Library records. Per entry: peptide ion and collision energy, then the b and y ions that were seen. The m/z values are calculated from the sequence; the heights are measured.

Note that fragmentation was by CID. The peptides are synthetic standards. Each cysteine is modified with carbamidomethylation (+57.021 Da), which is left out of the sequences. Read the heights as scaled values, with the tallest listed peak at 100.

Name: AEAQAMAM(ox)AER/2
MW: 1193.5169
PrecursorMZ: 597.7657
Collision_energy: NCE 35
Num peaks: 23
175.119 5 y1
201.087 17 b2
272.124 15 b3
304.162 12 y2
362.659 1 y6^2
375.199 21 y3
398.178 6 y7^2
400.183 15 b4
462.207 16 y8^2
471.220 27 b5
497.726 87 y9^2
522.234 33 y4
562.247 2 y10^2
593.271 1 y5
602.260 3 b6
673.297 15 b7
724.312 85 y6
795.349 100 y7
820.333 14 b8
891.370 13 b9
923.407 20 y8
994.444 21 y9
1020.412 28 b10

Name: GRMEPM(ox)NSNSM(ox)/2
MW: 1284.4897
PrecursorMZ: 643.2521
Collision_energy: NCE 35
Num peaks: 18
214.130 4 b2
253.085 13 y2
345.170 2 b3
367.128 7 y3
454.160 10 y4
474.213 100 b4
560.729 11 b10^2
568.203 11 y5
571.266 4 b5
715.239 1 y6
718.301 19 b6
812.291 81 y7
832.344 20 b7
919.376 12 b8
941.334 2 y8
1033.419 21 b9
1072.374 5 y9
1120.451 14 b10

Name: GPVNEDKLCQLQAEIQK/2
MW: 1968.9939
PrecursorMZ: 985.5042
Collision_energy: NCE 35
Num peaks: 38
368.193 5 b4
388.255 22 y3
479.272 2 y8^2
497.235 12 b5
517.298 19 y4
559.287 2 y9^2
588.335 58 y5
612.262 19 b6
627.811 7 b11^2
679.877 7 y11^2
691.840 3 b12^2
716.394 32 y6
737.390 10 y12^2
740.357 27 b7
791.880 14 b14^2
801.911 20 y13^2
829.478 56 y7
848.422 17 b15^2
853.441 63 b8
858.933 39 y14^2
908.467 19 y15^2
912.451 46 b16^2
956.993 19 y16^2
957.536 59 y8
1013.472 20 b9
1117.567 100 y9
1141.531 27 b10
1230.651 83 y10
1254.615 69 b11
1358.746 61 y11
1382.673 61 b12
1453.710 27 b13
1473.773 41 y12
1582.753 41 b14
1602.816 14 y13
1695.837 56 b15
1716.859 10 y14
1823.896 7 b16

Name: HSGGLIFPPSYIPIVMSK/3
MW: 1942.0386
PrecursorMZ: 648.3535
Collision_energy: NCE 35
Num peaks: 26
234.145 2 y2
337.699 1 y6^2
356.692 4 b7^2
365.185 1 y3
394.241 1 y7^2
405.219 6 b8^2
453.745 2 b9^2
565.309 10 b6
567.815 3 y10^2
577.338 2 y5
578.793 2 b11^2
616.341 100 y11^2
635.335 15 b12^2
674.391 7 y6
689.876 7 y12^2
712.378 59 b7
740.403 1 b14^2
787.475 3 y7
789.938 3 b15^2
802.960 1 y14^2
855.458 4 b16^2
898.974 2 b17^2
906.483 2 b9
950.538 1 y8
1134.623 6 y10
1156.579 1 b11

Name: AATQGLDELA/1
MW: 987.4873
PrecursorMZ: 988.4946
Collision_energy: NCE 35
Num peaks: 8
542.293 4 b6
617.314 3 y6
657.320 8 b7
745.373 6 y7
786.363 22 b8
846.420 12 y8
899.447 100 b9
917.457 5 y9

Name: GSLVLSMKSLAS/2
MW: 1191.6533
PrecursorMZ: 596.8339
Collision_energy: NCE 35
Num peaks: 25
177.087 4 y2
258.145 6 b3
290.171 2 y3
357.213 17 b4
377.203 3 y4
408.736 1 b8^2
418.731 1 y8^2
452.252 12 b9^2
468.265 4 y9^2
470.297 26 b5
505.298 22 y5
508.794 11 b10^2
524.807 3 y10^2
544.313 70 b11^2
557.329 19 b6
568.323 100 y11^2
636.339 22 y6
688.370 10 b7
723.371 53 y7
816.465 6 b8
836.455 42 y8
903.497 7 b9
935.523 8 y9
1016.581 45 b10
1087.618 9 b11

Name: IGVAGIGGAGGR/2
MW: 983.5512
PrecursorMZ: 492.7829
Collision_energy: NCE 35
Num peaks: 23
171.113 4 b2
175.119 21 y1
232.140 2 y2
270.181 12 b3
289.162 8 y3
341.218 13 b4
358.196 3 y9^2
360.199 4 y4
398.240 20 b5
407.730 13 y10^2
417.220 23 y5
436.241 5 y11^2
474.242 100 y6
511.324 25 b6
568.345 5 b7
587.326 20 y7
625.367 5 b8
644.347 58 y8
696.404 5 b9
715.385 45 y9
810.447 1 b11
814.453 3 y10
871.474 6 y11

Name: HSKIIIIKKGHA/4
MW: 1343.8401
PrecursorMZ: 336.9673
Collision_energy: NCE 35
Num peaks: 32
177.100 2 b3^2
206.619 10 y4^2
225.098 22 b2
227.114 16 y2
233.642 18 b4^2
256.169 1 y7^3
270.666 3 y5^2
284.135 12 y3
290.184 13 b5^2
293.864 15 y8^3
311.880 8 b8^3
327.208 21 y6^2
331.559 2 y9^3
346.726 9 b6^2
353.193 19 b3
354.578 13 b9^3
373.585 2 b10^3
374.257 7 y10^3
383.750 67 y7^2
403.268 20 b7^2
412.230 20 y4
419.271 83 b11^3
440.292 100 y8^2
466.277 4 b4
467.316 8 b8^2
496.834 10 y9^2
540.325 12 y5
559.874 6 b10^2
560.882 2 y10^2
579.361 4 b5
653.409 9 y6
692.445 4 b6